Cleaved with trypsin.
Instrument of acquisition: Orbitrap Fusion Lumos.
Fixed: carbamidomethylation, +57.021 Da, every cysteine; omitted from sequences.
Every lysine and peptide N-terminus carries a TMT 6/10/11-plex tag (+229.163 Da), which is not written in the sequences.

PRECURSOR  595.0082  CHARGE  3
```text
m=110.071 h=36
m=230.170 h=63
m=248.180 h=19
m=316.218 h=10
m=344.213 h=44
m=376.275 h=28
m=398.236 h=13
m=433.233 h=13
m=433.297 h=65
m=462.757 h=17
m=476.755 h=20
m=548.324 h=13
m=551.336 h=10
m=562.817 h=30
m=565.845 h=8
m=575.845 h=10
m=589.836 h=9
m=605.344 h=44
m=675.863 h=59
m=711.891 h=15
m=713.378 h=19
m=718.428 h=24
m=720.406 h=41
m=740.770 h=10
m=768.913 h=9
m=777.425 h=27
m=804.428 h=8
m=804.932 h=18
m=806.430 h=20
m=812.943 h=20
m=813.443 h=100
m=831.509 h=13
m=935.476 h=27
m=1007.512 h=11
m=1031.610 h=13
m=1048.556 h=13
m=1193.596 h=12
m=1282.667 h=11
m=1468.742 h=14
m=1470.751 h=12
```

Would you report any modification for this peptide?
Nope.

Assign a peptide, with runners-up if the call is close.
- NPPREEIIGDGK (confidence 99%)

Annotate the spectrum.
y2 433.297, whole tag 230.170, b10++ 675.863, b1 344.213, y4 605.344, y11++ 720.406, y1 376.275, b6-NH3 935.476, y5 718.428, b6++ 476.755, b5-NH3 806.430, y11-NH3++ 711.891, b7-NH3 1048.556, y3 548.324, y6 831.509, a1 316.218, b8++ 589.836

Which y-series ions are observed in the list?
y1, y2, y3, y4, y5, y6 and y11.

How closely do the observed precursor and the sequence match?
Calculated m/z: 595.0087; error: -0.8 ppm.

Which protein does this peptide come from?
Endoribonuclease LACTB2 (LACTB2, A0ABI7W6X0), residues 107 to 118.

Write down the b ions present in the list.
b1, b6, b8 and b10.